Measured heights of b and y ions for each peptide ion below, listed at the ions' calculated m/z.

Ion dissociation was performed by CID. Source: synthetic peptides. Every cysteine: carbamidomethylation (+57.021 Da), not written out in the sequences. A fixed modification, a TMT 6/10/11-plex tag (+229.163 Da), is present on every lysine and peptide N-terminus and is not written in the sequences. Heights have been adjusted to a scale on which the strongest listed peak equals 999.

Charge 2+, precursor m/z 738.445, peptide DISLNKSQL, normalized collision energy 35
• 345.1971 → 787 "b1";
• 458.2812 → 329 "b2";
• 545.3132 → 317 "b3";
• 565.3527 → 705 "b6^2+";
• 608.8687 → 494 "b7^2+";
• 658.3973 → 623 "b4";
• 672.8980 → 999 "b8^2+";
• 704.4504 → 235 "y4";
• 772.4402 → 235 "b5";
• 818.4933 → 447 "y5";
• 931.5774 → 270 "y6";
• 1018.6094 → 752 "y7";
• 1129.6981 → 35 "b6";
• 1131.6935 → 482 "y8";
• 1216.7301 → 24 "b7"

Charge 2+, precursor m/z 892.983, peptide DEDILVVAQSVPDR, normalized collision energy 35
• 345.1971 → 140 "b1";
• 387.1987 → 100 "y3";
• 474.2397 → 130 "b2";
• 486.2671 → 40 "y4";
• 573.2991 → 70 "y5";
• 589.2667 → 999 "b3";
• 701.3577 → 80 "y6";
• 702.3508 → 330 "b4";
• 772.3948 → 270 "y7";
• 815.4348 → 519 "b5";
• 871.4632 → 340 "y8";
• 914.5032 → 470 "b6";
• 970.5316 → 260 "y9";
• 1013.5717 → 310 "b7";
• 1083.6157 → 320 "y10";
• 1084.6088 → 260 "b8";
• 1196.6997 → 739 "y11";
• 1212.6674 → 90 "b9";
• 1299.6993 → 50 "b10";
• 1311.7267 → 150 "y12";
• 1398.7678 → 20 "b11";
• 1440.7693 → 120 "y13";
• 1610.8475 → 100 "b13"

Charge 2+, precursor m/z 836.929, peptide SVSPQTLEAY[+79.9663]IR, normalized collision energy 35
• 288.2030 → 30 "y2";
• 317.2022 → 320 "b1";
• 416.2707 → 440 "b2";
• 473.2257 → 120 "y7^2+";
• 503.3027 → 809 "b3";
• 531.2327 → 100 "y3";
• 585.7814 → 60 "y9^2+";
• 600.3555 → 120 "b4";
• 602.2698 → 789 "y4";
• 629.2974 → 20 "y10^2+";
• 728.4140 → 240 "b5";
• 731.3124 → 70 "y5";
• 829.4617 → 340 "b6";
• 844.3964 → 170 "y6";
• 942.5458 → 340 "b7";
• 945.4442 → 330 "y7";
• 1071.5884 → 739 "b8";
• 1073.5027 → 150 "y8";
• 1142.6255 → 240 "b9";
• 1170.5554 → 999 "y9";
• 1257.5875 → 529 "y10";
• 1356.6559 → 220 "y11";
• 1385.6552 → 90 "b10";
• 1498.7391 → 250 "b11"

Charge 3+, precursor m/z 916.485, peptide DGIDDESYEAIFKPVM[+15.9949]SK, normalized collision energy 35
• 345.1971 → 90 "b1";
• 376.2757 → 90 "y1";
• 402.2186 → 10 "b2";
• 463.3078 → 40 "y2";
• 515.3027 → 60 "b3";
• 582.3647 → 50 "y6^2+";
• 610.3431 → 20 "y3";
• 630.3297 → 250 "b4";
• 655.8990 → 70 "y7^2+";
• 712.4410 → 30 "y8^2+";
• 745.3566 → 240 "b5";
• 747.9595 → 80 "y9^2+";
• 806.4644 → 320 "y5";
• 812.4808 → 60 "y10^2+";
• 874.3992 → 60 "b6";
• 894.0125 → 70 "y11^2+";
• 937.5285 → 40 "y12^2+";
• 961.4312 → 40 "b7";
• 971.4959 → 999 "b13^2+";
• 1002.0498 → 120 "y13^2+";
• 1020.0223 → 30 "b14^2+";
• 1059.5634 → 210 "y14^2+";
• 1069.5565 → 40 "b15^2+";
• 1117.0768 → 90 "y15^2+";
• 1124.4945 → 20 "b8";
• 1143.0742 → 20 "b16^2+";
• 1163.7223 → 70 "y6";
• 1173.6188 → 20 "y16^2+";
• 1186.5902 → 30 "b17^2+";
• 1202.1295 → 160 "y17^2+";
• 1253.5371 → 90 "b9";
• 1310.7906 → 80 "y7";
• 1324.5742 → 80 "b10";
• 1423.8748 → 10 "y8";
• 1437.6583 → 90 "b11";
• 1584.7267 → 30 "b12";
• 1941.9846 → 20 "b13"

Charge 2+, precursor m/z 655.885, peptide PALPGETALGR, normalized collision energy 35
• 398.2601 → 440 "b2";
• 416.2616 → 20 "y4";
• 511.3441 → 679 "b3";
• 517.3093 → 250 "y5";
• 608.3969 → 10 "b4";
• 646.3519 → 60 "y6";
• 665.4184 → 20 "b5";
• 703.3734 → 30 "y7";
• 794.4610 → 180 "b6";
• 800.4261 → 999 "y8";
• 895.5087 → 50 "b7";
• 913.5101 → 140 "y9";
• 966.5458 → 110 "b8";
• 984.5472 → 80 "y10";
• 1079.6299 → 60 "b9";
• 1136.6512 → 80 "b10"

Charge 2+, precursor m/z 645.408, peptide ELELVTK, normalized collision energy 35
• 359.2128 → 569 "b1";
• 376.2757 → 310 "y1";
• 472.2969 → 400 "b2";
• 477.3234 → 899 "y2";
• 576.3918 → 659 "y3";
• 601.3395 → 999 "b3";
• 689.4759 → 769 "y4";
• 714.4235 → 779 "b4";
• 813.4919 → 679 "b5";
• 818.5185 → 539 "y5";
• 914.5396 → 230 "b6";
• 931.6025 → 619 "y6"

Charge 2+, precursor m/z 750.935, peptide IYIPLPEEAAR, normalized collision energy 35
• 317.1932 → 60 "y3";
• 343.2543 → 200 "b1";
• 446.2358 → 100 "y4";
• 498.2797 → 20 "y9^2+";
• 506.3176 → 460 "b2";
• 575.2784 → 20 "y5";
• 619.4017 → 599 "b3";
• 672.3311 → 100 "y6";
• 716.4544 → 30 "b4";
• 785.4152 → 30 "y7";
• 829.5385 → 260 "b5";
• 882.4680 → 999 "y8";
• 995.5520 → 220 "y9";
• 1055.6338 → 100 "b7";
• 1158.6154 → 579 "y10";
• 1184.6764 → 70 "b8";
• 1255.7135 → 20 "b9";
• 1326.7506 → 110 "b10"

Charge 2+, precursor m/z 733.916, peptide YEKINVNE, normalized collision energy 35
• 262.1034 → 10 "y2";
• 393.2336 → 60 "b1";
• 496.8127 → 90 "b4^2+";
• 522.2761 → 120 "b2";
• 553.8342 → 999 "b5^2+";
• 603.3683 → 350 "b6^2+";
• 660.3898 → 509 "b7^2+";
• 879.5340 → 60 "b3";
• 945.5566 → 120 "y6";
• 992.6181 → 60 "b4";
• 1074.5992 → 80 "y7";
• 1106.6610 → 50 "b5";
• 1205.7294 → 30 "b6"

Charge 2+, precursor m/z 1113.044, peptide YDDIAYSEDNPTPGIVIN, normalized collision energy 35
• 345.2133 → 30 "y3";
• 508.2605 → 10 "b2";
• 612.3715 → 649 "y6";
• 623.2874 → 60 "b3";
• 713.4192 → 20 "y7";
• 736.3715 → 120 "b4";
• 807.4086 → 250 "b5";
• 810.4720 → 340 "y8";
• 924.5149 → 100 "y9";
• 970.4719 → 579 "b6";
• 1039.5419 → 130 "y10";
• 1057.5039 → 110 "b7";
• 1168.5845 → 60 "y11";
• 1186.5465 → 110 "b8";
• 1255.6165 → 300 "y12";
• 1301.5735 → 180 "b9";
• 1415.6165 → 729 "b10";
• 1418.6798 → 90 "y13";
• 1489.7169 → 50 "y14";
• 1512.6692 → 30 "b11";
• 1613.7169 → 999 "b12";
• 1767.7911 → 10 "b14";
• 1880.8751 → 190 "b15";
• 1979.9436 → 40 "b16"

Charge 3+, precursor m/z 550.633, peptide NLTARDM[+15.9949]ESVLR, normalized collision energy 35
• 175.1190 → 250 "y1";
• 344.2131 → 166 "b1";
• 387.2714 → 83 "y3";
• 393.2452 → 250 "b5^2+";
• 457.2972 → 166 "b2";
• 524.2764 → 416 "b7^2+";
• 558.3448 → 166 "b3";
• 588.7977 → 416 "b8^2+";
• 603.3461 → 166 "y5";
• 629.3820 → 250 "b4";
• 632.3137 → 250 "b9^2+";
• 681.8479 → 999 "b10^2+";
• 738.3899 → 749 "b11^2+";
• 750.3815 → 166 "y6";
• 865.4084 → 83 "y7"

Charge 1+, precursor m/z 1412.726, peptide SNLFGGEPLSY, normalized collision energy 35
• 431.2452 → 40 "b2";
• 479.2500 → 10 "y4";
• 544.3292 → 110 "b3";
• 691.3976 → 190 "b4";
• 748.4191 → 120 "b5";
• 805.4406 → 170 "b6";
• 934.4832 → 999 "b7";
• 1031.5359 → 70 "b8";
• 1144.6200 → 260 "b9";
• 1231.6520 → 190 "b10"

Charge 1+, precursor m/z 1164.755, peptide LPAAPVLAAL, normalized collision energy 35
• 343.2543 → 90 "b1";
• 440.3070 → 20 "b2";
• 511.3441 → 190 "b3";
• 582.3813 → 739 "b4";
• 583.3813 → 170 "y6";
• 654.4185 → 40 "y7";
• 679.4340 → 50 "b5";
• 778.5024 → 370 "b6";
• 822.5084 → 669 "y9";
• 891.5865 → 689 "b7";
• 962.6236 → 989 "b8";
• 1033.6608 → 999 "b9"